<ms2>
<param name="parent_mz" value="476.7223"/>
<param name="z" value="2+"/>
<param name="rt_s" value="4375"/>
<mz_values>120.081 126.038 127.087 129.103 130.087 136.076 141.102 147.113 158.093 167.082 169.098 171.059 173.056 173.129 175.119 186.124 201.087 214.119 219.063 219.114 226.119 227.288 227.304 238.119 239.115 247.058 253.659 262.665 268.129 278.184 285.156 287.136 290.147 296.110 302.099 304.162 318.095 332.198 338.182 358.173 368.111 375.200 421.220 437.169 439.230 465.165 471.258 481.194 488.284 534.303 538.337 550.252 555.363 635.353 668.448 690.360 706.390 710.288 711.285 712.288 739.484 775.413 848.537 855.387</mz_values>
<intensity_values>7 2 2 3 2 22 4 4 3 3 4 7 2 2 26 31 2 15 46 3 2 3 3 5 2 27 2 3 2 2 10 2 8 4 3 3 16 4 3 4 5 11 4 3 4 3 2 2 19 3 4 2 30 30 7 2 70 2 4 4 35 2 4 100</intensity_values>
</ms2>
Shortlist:
#1 PC(+45.99)AFLAER, probability 99%
Modified residues: methylthio (MMTS) blocking on C2; Mass error: -0.6 ppm; Matched intensity: 60%; Bond coverage: 7 of 7; Stretches of unproven order: none
Assigned peaks: 120.081 is imm. F, 158.093 is y1-NH3, 175.119 is y1, 201.087 is int AE, 219.063 is a2, 219.114 is int AF, 247.058 is b2, 287.136 is y2-NH3, 304.162 is y2, 318.095 is b3, 332.198 is int AFL, 358.173 is y3-NH3, 368.111 is int C(+45.99)AF, 375.200 is y3, 437.169 is a4, 465.165 is b4, 471.258 is y4-NH3, 481.194 is int C(+45.99)AFL, 488.284 is y4, 635.353 is y5, 706.390 is y6, 855.387 is y7

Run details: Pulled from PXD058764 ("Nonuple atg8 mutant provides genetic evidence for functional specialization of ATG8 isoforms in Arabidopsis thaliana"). Species: Arabidopsis thaliana. Cleavage enzyme: trypsin. Data were collected with HCD fragmentation on Orbitrap Exploris 480.